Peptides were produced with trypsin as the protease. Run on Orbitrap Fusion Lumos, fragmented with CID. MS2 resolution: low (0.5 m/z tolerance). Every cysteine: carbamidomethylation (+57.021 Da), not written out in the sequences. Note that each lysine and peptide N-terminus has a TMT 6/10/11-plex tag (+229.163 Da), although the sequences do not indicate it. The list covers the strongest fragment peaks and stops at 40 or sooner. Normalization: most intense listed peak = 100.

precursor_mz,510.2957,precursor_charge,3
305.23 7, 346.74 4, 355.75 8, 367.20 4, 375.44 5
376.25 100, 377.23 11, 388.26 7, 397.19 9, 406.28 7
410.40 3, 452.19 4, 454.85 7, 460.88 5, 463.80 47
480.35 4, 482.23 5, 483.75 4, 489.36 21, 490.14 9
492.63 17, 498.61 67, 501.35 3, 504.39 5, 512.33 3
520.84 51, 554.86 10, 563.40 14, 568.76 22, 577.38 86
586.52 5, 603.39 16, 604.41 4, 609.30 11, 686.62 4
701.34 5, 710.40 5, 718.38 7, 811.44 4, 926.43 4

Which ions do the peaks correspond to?
376.25 (y1 +K); 489.36 (y2 +I); 603.39 (y3 +N); 718.38 (y4 +D); 410.40 (y5 2+ +T); 460.88 (y6 2+ +T); 367.20 (b1 +H); 480.35 (b2 +L); 609.30 (b3 +E); 305.23 (b3 2+); 710.40 (b4 +T); 355.75 (b4 2+); 811.44 (b5 +T); 406.28 (b5 2+); 926.43 (b6 +D); 463.80 (b6 2+); 520.84 (b7 2+ +N); 577.38 (b8 2+ +I); 701.34 (y4-NH3); 397.19 (b5-H2O 2+); 568.76 (b8-NH3 2+ or b8-H2O 2+); 377.23 (y1 13C); 604.41 (y3 13C)

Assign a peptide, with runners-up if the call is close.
{"HLETTDNIK": 0.99}

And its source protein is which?
Retinal-specific phospholipid-transporting ATPase ABCA4 (Abca4, O35600), residues 1607 to 1615.

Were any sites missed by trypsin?
Missed sites: 0.

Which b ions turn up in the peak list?
b1, b2, b3, b4, b5, b6, b7 and b8.

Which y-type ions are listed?
y1, y2, y3, y4, y5 and y6.